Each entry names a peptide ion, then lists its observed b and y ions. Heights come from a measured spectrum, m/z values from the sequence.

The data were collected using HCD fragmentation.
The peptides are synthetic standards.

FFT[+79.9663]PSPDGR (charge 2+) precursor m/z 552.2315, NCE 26
175.1190 3.0 "y1"
232.1404 20.0 "y2"
295.1441 19.0 "b2"
314.6561 7.0 "y6 2+"
347.1674 4.0 "y3"
444.2201 12.0 "y4"
476.1581 41.0 "b3"
478.6973 6.0 "y8 2+"
531.2521 8.0 "y5"
628.3049 100.0 "y6"
809.3189 15.0 "y7"
872.3226 2.0 "b7"
956.3873 3.0 "y8"

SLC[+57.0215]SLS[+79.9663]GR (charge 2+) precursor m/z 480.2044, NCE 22
175.1190 7.0 "y1"
201.1234 58.0 "b2"
232.1404 9.0 "y2"
361.1540 23.0 "b3"
380.1464 100.0 "y6 2+"
399.1388 11.0 "y3"
436.6884 11.0 "y7 2+"
448.1860 3.0 "b4"
512.2228 6.0 "y4"
599.2549 51.0 "y5"
759.2855 87.0 "y6"

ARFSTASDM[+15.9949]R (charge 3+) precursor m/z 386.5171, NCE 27
175.1190 10.0 "y1"
219.0943 1.0 "y3 2+"
228.1455 13.0 "b2"
262.6103 19.0 "y4 2+"
298.1288 3.0 "y5 2+"
322.1544 59.0 "y2"
375.2139 14.0 "b3"
437.1813 33.0 "y3"
462.2459 25.0 "b4"
524.2133 100.0 "y4"
563.2936 49.0 "b5"
595.2504 26.0 "y5"
634.3307 26.0 "b6"
696.2981 1.0 "y6"
721.3628 1.0 "b7"

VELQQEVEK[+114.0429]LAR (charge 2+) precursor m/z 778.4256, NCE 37
175.1190 32.0 "y1"
229.1183 99.0 "b2"
246.1561 19.0 "y2"
342.2024 25.0 "b3"
359.2401 31.0 "y3"
599.3091 10.0 "b9 2+"
601.3780 32.0 "y4"
727.3621 7.0 "b6"
730.4206 55.0 "y5"
829.4890 65.0 "y6"
958.5316 80.0 "y7"
1086.5902 100.0 "y8"
1197.6110 31.0 "b9"
1214.6488 37.0 "y9"
1327.7328 18.0 "y10"

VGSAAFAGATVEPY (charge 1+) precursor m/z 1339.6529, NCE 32
182.0812 24.1 "y1"
244.1292 8.6 "b3"
279.1339 100.0 "y2"
315.1663 8.6 "b4"
386.2034 43.1 "b5"
408.1765 12.1 "y3"
533.2719 58.6 "b6"
604.3090 50.0 "b7"
661.3304 39.6 "b8"
732.3675 41.4 "b9"
833.4152 34.5 "b10"
1025.4939 10.3 "y10"
1061.5262 15.5 "b12"

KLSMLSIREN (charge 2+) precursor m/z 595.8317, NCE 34
133.0608 4.2 "y1"
242.1863 15.6 "b2"
329.2183 4.2 "b3"
418.2045 4.2 "y3"
460.2588 3.1 "b4"
529.8050 2.1 "b9 2+"
531.2885 5.2 "y4"
573.3429 3.1 "b5"
618.3206 28.1 "y5"
731.4046 25.0 "y6"
862.4451 17.7 "y7"
949.4772 100.0 "y8"
1062.5612 37.5 "y9"

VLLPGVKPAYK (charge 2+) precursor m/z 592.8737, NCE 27
147.1128 3.0 "y1"
213.1598 71.0 "b2"
310.1761 1.0 "y2"
326.2438 12.0 "b3"
381.7291 1.0 "y7 2+"
430.2554 100.0 "y8 2+"
478.2660 10.0 "y4"
486.7975 41.0 "y9 2+"
543.3395 3.0 "y10 2+"
606.3610 2.0 "y5"
762.4509 4.0 "y7"
859.5036 59.0 "y8"
972.5877 6.0 "y9"

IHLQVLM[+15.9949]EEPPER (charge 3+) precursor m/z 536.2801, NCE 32
175.1190 8.0 "y1"
249.6372 18.0 "y4 2+"
251.1503 14.0 "b2"
296.1843 1.0 "b5 2+"
304.1616 1.0 "y2"
352.7263 5.0 "b6 2+"
364.2343 8.0 "b3"
401.2143 13.0 "y3"
426.2440 5.0 "b7 2+"
452.1975 1.0 "y7 2+"
492.2929 16.0 "b4"
498.2671 100.0 "y4"
591.3613 35.0 "b5"
627.3097 9.0 "y5"
704.4454 18.0 "b6"
756.3522 18.0 "y6"
851.4808 6.0 "b7"
903.3876 6.0 "y7"
980.5234 5.0 "b8"
1109.5659 1.0 "b9"

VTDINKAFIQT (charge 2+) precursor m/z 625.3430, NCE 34
120.0655 34.5 "y1"
201.1234 100.0 "b2"
248.1241 43.7 "y2"
316.1503 63.2 "b3"
361.2082 5.7 "y3"
371.7083 3.4 "b7 2+"
411.2294 1.1 "y7 2+"
429.2344 10.3 "b4"
445.2425 2.3 "b8 2+"
508.2766 2.3 "y4"
543.2773 14.9 "b5"
671.3723 14.9 "b6"
707.4086 11.5 "y6"
742.4094 37.9 "b7"
821.4516 17.2 "y7"
889.4778 58.6 "b8"
934.5356 8.0 "y8"
1002.5618 18.4 "b9"
1049.5626 14.9 "y9"
1150.6102 6.9 "y10"

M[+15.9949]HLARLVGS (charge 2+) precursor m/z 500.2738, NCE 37
106.0499 6.0 "y1"
163.0713 7.0 "y2"
262.1397 1.0 "y3"
285.1016 22.0 "b2"
313.1656 20.0 "b5 2+"
369.7076 10.0 "b6 2+"
398.1856 6.0 "b3"
419.2418 2.0 "b7 2+"
426.7561 26.0 "y8 2+"
447.7525 1.0 "b8 2+"
469.2228 1.0 "b4"
531.3250 7.0 "y5"
602.3621 60.0 "y6"
625.3239 3.0 "b5"
715.4461 100.0 "y7"
738.4080 4.0 "b6"
852.5050 15.0 "y8"

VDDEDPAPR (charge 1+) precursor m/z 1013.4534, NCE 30
272.1717 3.0 "y2"
440.2616 100.0 "y4"
555.2885 2.0 "y5"
574.1991 1.0 "b5"
684.3311 6.0 "y6"
742.2890 2.0 "b7"
799.3581 8.0 "y7"